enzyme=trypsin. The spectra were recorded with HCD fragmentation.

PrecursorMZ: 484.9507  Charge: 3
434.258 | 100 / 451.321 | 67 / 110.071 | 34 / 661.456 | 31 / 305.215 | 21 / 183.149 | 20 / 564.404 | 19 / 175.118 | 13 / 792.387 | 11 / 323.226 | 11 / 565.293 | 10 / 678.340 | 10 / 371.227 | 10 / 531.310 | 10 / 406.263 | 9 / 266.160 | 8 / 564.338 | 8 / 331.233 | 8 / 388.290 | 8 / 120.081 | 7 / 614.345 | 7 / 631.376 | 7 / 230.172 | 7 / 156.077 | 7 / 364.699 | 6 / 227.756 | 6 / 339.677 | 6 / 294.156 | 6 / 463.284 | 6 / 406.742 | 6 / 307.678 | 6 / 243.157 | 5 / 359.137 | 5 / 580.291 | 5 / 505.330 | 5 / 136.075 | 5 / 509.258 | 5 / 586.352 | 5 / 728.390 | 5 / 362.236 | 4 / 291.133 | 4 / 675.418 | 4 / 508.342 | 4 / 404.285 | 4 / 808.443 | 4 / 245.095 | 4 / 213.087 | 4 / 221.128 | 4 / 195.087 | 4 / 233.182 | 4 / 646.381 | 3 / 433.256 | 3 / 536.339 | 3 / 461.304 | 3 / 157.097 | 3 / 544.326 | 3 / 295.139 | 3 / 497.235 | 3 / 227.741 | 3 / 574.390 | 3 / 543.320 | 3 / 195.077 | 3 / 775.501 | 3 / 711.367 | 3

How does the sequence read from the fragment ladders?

A precursor at m/z 484.9507 with charge 3+ means a neutral mass of 1451.830 Da.

y series | from C-terminus | start H2O + H+ (19.018):
y1 451.321: +432.303 = K(+304.21)
y2 564.404: +113.083 = L/I
y3 661.456: +97.052 = P
y4 775.501: +114.045 = N
Last y ion to whole peptide (MH+): 677.34 = a gap, not read here

The b series is read from the N-terminus and starts from a proton (1.007):
b1 434.258: +433.251 = E with the terminal +304.21
b2 531.310: +97.052 = P
b3 678.340: +147.030 = M(+15.99)
b4 792.387: +114.047 = N
Difference between MH+ less water and the last b ion: 642.44 = a gap, not read here

The spectrum matches [TMTpro]-EPM[Oxidation]NPIK[TMTpro], whose calculated mass is 1451.830 Da. These steps cannot tell L from I.

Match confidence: 99%
Fragment ions: 451.321 -> y1, 564.404 -> y2, 661.456 -> y3, 331.233 -> y3(2+), 775.501 -> y4, 434.258 -> b1, 531.310 -> b2, 678.340 -> b3, 792.387 -> b4, 614.345 -> b3-CH4SO, 728.390 -> b4-CH4SO, 406.263 -> a1, 245.095 -> PM[Oxidation] internal, 359.137 -> PM[Oxidation]N internal, 305.215 -> cleaved tag